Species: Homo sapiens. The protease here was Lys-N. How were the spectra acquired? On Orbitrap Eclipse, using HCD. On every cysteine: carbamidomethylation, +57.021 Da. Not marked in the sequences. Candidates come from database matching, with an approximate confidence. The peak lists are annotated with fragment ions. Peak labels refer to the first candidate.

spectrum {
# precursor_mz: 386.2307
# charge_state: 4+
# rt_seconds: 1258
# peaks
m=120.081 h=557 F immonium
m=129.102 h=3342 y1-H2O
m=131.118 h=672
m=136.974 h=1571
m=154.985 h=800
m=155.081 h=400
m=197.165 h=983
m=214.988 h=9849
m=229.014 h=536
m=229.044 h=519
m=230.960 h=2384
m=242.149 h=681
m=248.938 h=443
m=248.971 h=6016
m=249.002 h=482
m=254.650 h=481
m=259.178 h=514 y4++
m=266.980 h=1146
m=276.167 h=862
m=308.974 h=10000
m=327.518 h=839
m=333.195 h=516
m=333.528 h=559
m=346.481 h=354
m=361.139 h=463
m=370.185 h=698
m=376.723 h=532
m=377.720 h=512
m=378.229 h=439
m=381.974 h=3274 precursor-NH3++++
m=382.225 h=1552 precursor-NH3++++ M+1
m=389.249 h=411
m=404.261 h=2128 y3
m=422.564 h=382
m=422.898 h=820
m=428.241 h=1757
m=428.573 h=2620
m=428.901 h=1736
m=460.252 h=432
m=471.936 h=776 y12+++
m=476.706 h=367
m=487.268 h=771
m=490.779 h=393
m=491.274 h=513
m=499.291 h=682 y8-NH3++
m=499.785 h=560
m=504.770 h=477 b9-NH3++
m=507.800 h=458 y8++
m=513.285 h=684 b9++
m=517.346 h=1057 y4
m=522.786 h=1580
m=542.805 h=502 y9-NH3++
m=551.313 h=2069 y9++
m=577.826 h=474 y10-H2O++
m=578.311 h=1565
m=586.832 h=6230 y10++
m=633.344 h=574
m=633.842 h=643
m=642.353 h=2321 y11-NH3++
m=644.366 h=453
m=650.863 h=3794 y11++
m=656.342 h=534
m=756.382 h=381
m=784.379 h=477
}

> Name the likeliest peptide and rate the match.
KIQASFRGHITRK
Conf.: very high
Close rivals: nothing close

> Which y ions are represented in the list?
y3, y4, y8, y9, y10, y11 and y12.

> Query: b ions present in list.
b9.

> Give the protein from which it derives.
Neuromodulin (GAP43, P17677), residues 37 to 49.